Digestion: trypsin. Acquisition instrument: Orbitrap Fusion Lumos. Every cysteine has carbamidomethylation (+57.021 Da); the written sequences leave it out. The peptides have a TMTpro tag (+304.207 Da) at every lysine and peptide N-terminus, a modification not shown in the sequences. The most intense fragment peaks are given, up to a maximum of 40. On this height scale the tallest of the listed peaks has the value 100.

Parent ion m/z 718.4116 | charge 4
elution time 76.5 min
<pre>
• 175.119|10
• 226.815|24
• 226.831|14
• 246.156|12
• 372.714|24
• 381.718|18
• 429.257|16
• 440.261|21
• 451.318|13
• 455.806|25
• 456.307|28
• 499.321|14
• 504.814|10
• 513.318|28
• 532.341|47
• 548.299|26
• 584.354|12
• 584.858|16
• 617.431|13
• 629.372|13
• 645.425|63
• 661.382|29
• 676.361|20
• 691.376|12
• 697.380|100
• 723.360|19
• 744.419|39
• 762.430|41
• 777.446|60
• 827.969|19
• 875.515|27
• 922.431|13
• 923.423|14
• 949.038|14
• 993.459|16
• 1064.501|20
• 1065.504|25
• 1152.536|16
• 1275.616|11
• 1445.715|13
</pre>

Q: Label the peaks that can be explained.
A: 175.119 -> y1 +R | 246.156 -> y2 +A | 440.261 -> y4 +PP | 629.372 -> y8²⁺ | 777.446 -> y11²⁺ +PAQ | 827.969 -> y12²⁺ +T | 949.038 -> y14²⁺ +EL | 548.299 -> b3 +GDA | 661.382 -> b4 +L | 762.430 -> b5 +T | 875.515 -> b6 +L | 744.419 -> b5-H2O

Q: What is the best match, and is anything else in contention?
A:
1. GDALTLVELTPAQHFTKPPAR 99%